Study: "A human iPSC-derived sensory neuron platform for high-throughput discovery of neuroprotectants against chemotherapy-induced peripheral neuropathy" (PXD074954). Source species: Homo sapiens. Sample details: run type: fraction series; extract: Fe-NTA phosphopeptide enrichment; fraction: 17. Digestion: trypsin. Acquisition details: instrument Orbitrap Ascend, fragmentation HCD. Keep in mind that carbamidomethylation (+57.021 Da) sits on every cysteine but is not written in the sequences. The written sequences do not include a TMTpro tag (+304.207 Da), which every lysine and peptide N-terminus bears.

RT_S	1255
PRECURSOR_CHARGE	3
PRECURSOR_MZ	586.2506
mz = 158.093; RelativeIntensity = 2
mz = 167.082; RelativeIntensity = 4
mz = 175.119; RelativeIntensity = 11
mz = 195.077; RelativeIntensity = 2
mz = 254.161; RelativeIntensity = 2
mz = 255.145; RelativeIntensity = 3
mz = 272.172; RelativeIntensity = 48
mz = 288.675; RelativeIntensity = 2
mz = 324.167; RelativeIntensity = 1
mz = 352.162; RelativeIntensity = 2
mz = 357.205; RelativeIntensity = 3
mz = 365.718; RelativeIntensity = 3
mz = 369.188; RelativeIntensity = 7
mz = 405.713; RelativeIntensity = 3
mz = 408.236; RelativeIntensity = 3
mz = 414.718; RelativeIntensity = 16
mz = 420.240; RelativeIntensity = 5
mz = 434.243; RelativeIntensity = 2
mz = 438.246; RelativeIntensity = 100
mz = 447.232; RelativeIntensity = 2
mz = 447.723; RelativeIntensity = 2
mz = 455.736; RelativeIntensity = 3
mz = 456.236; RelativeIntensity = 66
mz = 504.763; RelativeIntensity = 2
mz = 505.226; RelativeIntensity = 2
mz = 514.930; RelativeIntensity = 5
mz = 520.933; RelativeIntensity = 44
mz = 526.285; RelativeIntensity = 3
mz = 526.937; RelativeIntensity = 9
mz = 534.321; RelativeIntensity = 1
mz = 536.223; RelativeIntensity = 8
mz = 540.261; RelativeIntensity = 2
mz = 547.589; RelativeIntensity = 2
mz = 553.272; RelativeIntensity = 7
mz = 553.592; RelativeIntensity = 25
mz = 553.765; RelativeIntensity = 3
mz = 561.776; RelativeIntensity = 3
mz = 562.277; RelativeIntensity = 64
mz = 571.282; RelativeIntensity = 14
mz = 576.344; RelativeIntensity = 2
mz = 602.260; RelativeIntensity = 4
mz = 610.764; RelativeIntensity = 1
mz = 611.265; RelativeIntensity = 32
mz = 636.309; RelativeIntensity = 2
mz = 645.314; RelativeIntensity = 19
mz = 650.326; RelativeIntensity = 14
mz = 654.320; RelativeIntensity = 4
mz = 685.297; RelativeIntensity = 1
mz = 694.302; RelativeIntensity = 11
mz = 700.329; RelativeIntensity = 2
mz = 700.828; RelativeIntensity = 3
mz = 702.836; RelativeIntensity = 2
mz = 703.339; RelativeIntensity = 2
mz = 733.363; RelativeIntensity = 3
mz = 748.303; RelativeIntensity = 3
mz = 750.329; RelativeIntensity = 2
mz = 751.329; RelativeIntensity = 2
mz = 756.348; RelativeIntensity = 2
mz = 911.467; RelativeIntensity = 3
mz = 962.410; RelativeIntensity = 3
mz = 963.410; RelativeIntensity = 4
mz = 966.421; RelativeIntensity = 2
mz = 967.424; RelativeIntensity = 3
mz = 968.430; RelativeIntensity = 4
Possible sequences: {"DRHDT[Phospho]PDPS[Phospho]PR": "99%"}
Modified residues: phosphorylation on T5 and phosphorylation on S9 | Calculated mass: 1755.7303 Da | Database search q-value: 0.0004 | Measured neutral mass: 1755.730 Da | Order not shown by the fragments: P6-D7, P8-S9
Peak labels:
| m/z | ion |
|---|---|
| 158.09 | y1-NH3 |
| 175.12 | y1 |
| 254.16 | y2-H2O |
| 255.15 | y2-NH3 |
| 272.17 | y2 |
| 288.68 | b2 2+ |
| 357.21 | b3 2+ |
| 405.71 | b4-H2O 2+ |
| 414.72 | b4 2+ |
| 420.24 | b1 |
| 438.25 | y4-H3PO4 |
| 456.24 | b5-H3PO4 2+ |
| 504.76 | b6-H3PO4 2+ |
| 505.23 | b5 2+ |
| 536.22 | y4 |
| 553.27 | y5-H3PO4 |
| 553.59 | parent-H3PO4 3+ |
| 562.28 | b7-H3PO4 2+ |
| 576.34 | b2 |
| 602.26 | b7-H2O 2+ |
| 611.27 | b7 2+ |
| 650.33 | y6-H3PO4 |
| 694.30 | b9-H3PO4 2+ |
| 748.30 | y6 |
| 911.47 | b5-H3PO4 |